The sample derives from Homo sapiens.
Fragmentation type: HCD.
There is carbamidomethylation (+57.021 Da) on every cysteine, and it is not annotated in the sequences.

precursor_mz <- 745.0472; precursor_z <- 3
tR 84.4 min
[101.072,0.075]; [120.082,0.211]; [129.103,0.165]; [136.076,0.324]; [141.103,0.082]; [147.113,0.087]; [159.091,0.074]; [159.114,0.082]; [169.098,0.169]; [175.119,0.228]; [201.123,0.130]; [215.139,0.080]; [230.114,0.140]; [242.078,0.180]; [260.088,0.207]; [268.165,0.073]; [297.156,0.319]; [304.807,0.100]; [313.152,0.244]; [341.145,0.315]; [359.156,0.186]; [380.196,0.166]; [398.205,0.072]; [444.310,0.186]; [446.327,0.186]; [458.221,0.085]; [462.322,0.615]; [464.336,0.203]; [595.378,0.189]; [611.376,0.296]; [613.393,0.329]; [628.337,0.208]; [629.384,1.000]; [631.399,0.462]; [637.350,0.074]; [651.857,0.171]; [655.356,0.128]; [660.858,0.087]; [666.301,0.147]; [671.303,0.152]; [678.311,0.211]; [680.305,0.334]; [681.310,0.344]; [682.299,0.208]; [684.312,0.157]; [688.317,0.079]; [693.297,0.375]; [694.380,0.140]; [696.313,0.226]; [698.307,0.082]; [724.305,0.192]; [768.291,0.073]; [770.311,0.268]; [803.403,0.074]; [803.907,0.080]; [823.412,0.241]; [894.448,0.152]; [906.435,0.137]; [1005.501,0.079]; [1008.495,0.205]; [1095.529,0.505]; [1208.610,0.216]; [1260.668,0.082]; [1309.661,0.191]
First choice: GDSVVVAPAQTLSNAEFQMLR 99%
Mods: none; Chemical formula: C96H157N27O32S; Intensity explained: 31%; From protein: Carbamoyl-phosphate synthase [ammonia], mitochondrial (CPS1, P31327); Position in protein: 661-681; Measured neutral mass: 2232.120 Da
Annotated peaks: [(101.072, "imm(Q)"), (120.082, "imm(F)"), (175.119, "y_1"), (242.078, "b_3-H2O"), (260.088, "b_3"), (268.165, "internal VAP"), (297.156, "internal PAQ"), (341.145, "b_4-H2O"), (359.156, "b_4"), (398.205, "internal PAQT"), (458.221, "b_5"), (628.337, "b_7"), (694.380, "y_5"), (803.403, "y_14++"), (803.907, "y_14++ isotope"), (823.412, "y_6"), (894.448, "y_7"), (1008.495, "y_8"), (1095.529, "y_9"), (1208.610, "y_10"), (1309.661, "y_11")]